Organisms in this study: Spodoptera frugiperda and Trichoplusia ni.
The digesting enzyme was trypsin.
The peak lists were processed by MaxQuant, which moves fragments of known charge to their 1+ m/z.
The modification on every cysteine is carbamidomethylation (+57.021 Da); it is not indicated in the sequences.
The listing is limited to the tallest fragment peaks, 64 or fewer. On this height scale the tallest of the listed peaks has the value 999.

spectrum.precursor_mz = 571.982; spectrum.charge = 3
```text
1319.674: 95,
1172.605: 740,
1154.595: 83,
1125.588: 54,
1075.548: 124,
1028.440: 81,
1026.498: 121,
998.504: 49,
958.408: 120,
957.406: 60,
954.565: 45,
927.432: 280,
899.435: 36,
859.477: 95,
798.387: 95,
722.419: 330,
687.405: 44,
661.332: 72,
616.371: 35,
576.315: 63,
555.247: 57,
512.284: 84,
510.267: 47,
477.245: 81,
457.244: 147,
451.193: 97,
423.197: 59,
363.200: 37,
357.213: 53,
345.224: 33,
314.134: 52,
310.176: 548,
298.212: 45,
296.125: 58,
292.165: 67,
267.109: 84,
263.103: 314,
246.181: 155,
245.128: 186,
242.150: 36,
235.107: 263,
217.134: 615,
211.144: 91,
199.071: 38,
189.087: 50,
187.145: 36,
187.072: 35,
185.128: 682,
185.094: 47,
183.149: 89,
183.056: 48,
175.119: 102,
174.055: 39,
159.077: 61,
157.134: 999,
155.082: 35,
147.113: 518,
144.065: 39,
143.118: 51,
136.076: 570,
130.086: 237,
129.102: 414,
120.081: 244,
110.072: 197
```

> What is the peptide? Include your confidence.
AILPFPSEHPLHEVK
Est. probability: 0.99

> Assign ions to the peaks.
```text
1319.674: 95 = y11,
1172.605: 740 = y10,
1154.595: 83 = y10-18,
1125.588: 54 = none,
1075.548: 124 = y9,
1028.440: 81 = none,
1026.498: 121 = none,
998.504: 49 = none,
958.408: 120 = none,
957.406: 60 = none,
954.565: 45 = none,
927.432: 280 = none,
899.435: 36 = none,
859.477: 95 = y7,
798.387: 95 = none,
722.419: 330 = y6,
687.405: 44 = none,
661.332: 72 = PSEHPL internal,
616.371: 35 = none,
576.315: 63 = PLHEV internal,
555.247: 57 = none,
512.284: 84 = y4,
510.267: 47 = none,
477.245: 81 = EHPL internal,
457.244: 147 = none,
451.193: 97 = PSEH internal,
423.197: 59 = none,
363.200: 37 = none,
357.213: 53 = y3-18,
345.224: 33 = none,
314.134: 52 = PSE internal,
310.176: 548 = none,
298.212: 45 = b3,
296.125: 58 = PSE-18 internal,
292.165: 67 = none,
267.109: 84 = EH internal,
263.103: 314 = none,
246.181: 155 = y2,
245.128: 186 = PF internal,
242.150: 36 = none,
235.107: 263 = none,
217.134: 615 = PF-28 internal,
211.144: 91 = LP internal,
199.071: 38 = none,
189.087: 50 = none,
187.145: 36 = none,
187.072: 35 = none,
185.128: 682 = b2,
185.094: 47 = PS internal,
183.149: 89 = LP-28 internal,
183.056: 48 = none,
175.119: 102 = none,
174.055: 39 = none,
159.077: 61 = none,
157.134: 999 = a2,
155.082: 35 = none,
147.113: 518 = y1,
144.065: 39 = none,
143.118: 51 = none,
136.076: 570 = none,
130.086: 237 = y1-17,
129.102: 414 = y1-18,
120.081: 244 = F immonium,
110.072: 197 = H immonium
```

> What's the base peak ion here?
The m/z 157.134 peak is a2, meaning the first 2 residues (AI), charge 1+, minus CO.

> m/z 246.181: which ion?
m/z 246.181 corresponds to y2, i.e. the last 2 residues (VK), charge 1+.

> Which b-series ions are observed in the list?
b2 and b3.

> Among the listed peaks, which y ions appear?
y1, y2, y4, y6, y7, y9, y10 and y11.